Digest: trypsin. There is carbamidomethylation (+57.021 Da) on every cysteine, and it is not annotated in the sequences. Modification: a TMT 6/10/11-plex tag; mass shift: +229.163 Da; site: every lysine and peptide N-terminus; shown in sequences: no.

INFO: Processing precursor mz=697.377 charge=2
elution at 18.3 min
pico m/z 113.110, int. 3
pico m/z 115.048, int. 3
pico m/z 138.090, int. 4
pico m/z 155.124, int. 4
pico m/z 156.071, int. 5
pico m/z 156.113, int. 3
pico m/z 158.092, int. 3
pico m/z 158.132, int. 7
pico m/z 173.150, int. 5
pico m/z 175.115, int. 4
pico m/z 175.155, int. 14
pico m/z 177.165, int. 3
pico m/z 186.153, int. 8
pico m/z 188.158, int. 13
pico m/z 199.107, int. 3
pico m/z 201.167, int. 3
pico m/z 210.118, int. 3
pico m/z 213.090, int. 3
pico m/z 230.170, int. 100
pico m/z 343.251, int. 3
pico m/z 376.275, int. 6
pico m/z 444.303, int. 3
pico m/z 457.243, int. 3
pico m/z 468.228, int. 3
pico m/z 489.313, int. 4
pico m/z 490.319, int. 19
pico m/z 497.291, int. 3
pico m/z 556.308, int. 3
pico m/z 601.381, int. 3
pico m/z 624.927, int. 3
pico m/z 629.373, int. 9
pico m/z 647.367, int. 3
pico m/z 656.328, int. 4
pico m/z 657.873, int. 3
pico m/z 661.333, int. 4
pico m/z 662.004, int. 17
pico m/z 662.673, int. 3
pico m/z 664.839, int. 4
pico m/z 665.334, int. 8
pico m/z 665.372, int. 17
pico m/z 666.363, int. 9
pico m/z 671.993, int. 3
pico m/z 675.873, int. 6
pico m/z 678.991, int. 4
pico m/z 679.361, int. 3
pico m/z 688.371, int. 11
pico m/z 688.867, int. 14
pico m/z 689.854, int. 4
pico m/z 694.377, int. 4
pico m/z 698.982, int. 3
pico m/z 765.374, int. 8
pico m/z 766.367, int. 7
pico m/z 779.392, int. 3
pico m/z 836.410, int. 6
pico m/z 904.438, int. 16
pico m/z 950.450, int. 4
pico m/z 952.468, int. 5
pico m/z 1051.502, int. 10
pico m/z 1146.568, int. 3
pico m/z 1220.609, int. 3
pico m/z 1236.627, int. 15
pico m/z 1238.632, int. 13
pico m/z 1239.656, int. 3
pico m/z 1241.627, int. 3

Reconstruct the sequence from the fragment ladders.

Given a precursor m/z of 697.377 and a charge of 2+, the neutral mass equals 1392.739 Da.

y series, reading in from the C-terminus, initial value water plus a proton (19.018):
y1 376.275: +357.257 = K(+229.16)
y2 490.319: +114.044 = N
y4 765.374: +275.055 = perhaps C(+57.02) + D (order unknown)
y5 836.410: +71.036 = A
y6 950.450: +114.040 = N
y7 1051.502: +101.052 = T
Gap between the last y ion and the whole peptide (MH+): 342.24 = L/I with the terminal +229.16

The b ladder begins at 1.007 (a proton) and is read from the N-terminus:
b1 343.251: +342.244 = L/I with the terminal +229.16
b2 444.303: +101.052 = T
b4 629.373: +185.070 = perhaps A + N, or G + Q (order unknown)
b6 904.438: +275.065 = perhaps C(+57.02) + D (order unknown)
Remaining mass between the last b ion and MH+ - H2O: 471.30 = perhaps K(+229.16) + N (order unknown)

Together the steps give LTNA<275.065>NK, with each open stretch written as its mass. Each L may be isoleucine.

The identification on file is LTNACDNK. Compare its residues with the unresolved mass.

C[Carbamidomethyl]D accounts for the 275.065 gap (calc. 275.058).
Calculated mass 1392.744 Da; observed 1392.739 Da.

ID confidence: 0.99
What each peak is:
m/z 376.275: y1
m/z 490.319: y2
m/z 765.374: y4
m/z 836.410: y5
m/z 950.450: y6
m/z 1051.502: y7
m/z 343.251: b1
m/z 444.303: b2
m/z 629.373: b4
m/z 904.438: b6
m/z 601.381: a4
m/z 688.371: precursor-H2O++
m/z 688.867: precursor-NH3++
m/z 230.170: whole tag